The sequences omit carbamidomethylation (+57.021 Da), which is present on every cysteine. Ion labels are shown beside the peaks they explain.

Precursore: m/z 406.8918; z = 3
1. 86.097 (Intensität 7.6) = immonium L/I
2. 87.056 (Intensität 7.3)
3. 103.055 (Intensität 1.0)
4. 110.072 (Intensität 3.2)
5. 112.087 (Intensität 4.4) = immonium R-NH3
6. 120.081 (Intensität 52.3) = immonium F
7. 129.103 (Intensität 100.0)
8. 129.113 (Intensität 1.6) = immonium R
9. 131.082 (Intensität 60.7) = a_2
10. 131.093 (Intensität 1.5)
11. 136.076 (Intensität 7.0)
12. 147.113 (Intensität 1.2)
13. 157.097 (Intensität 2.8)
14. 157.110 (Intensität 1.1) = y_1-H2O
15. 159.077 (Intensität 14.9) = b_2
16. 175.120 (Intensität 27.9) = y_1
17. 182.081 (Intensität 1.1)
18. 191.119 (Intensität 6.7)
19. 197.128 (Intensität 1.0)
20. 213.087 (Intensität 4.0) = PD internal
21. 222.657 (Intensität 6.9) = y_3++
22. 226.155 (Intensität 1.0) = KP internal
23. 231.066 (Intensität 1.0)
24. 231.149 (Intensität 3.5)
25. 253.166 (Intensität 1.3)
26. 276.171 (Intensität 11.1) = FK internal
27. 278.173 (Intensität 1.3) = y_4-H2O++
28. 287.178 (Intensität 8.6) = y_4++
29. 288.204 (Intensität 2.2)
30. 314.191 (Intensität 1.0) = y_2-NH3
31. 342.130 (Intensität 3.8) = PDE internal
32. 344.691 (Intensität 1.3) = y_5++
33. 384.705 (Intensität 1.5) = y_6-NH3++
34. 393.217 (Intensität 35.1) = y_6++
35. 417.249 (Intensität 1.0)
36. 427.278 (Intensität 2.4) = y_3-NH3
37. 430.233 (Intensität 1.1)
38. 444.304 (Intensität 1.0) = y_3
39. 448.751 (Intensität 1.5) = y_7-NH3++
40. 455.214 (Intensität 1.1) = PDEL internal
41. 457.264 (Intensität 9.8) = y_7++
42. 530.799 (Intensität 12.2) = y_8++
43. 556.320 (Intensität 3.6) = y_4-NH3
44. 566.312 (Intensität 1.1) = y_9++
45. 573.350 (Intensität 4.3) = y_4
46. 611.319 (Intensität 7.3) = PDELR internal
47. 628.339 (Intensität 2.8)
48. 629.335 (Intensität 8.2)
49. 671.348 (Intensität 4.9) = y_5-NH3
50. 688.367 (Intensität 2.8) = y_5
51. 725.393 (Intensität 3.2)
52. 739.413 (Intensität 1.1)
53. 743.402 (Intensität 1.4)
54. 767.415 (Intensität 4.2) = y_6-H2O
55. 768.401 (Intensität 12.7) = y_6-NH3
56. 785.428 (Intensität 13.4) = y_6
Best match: SAFKPDELRR
P(correct): 99%
Mods: none
Formula: C53H87N17O16
Theoretical neutral mass: 1217.6517 Da
Matched intensity: 67%
Backbone bonds with an ion: 8 of 9
Protein: Importin subunit alpha (SMACR_03949, A0A8S9A354)
Organism: Sordaria macrospora
Measured neutral mass: 1217.654 Da

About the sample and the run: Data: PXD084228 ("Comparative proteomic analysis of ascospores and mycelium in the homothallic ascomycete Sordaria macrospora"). Material from Sordaria macrospora was analysed. Experimental condition: genotype: wild type; medium: SWG medium. Digestion of the proteins employed trypsin. Instrument and fragmentation method: Q Exactive HF, HCD.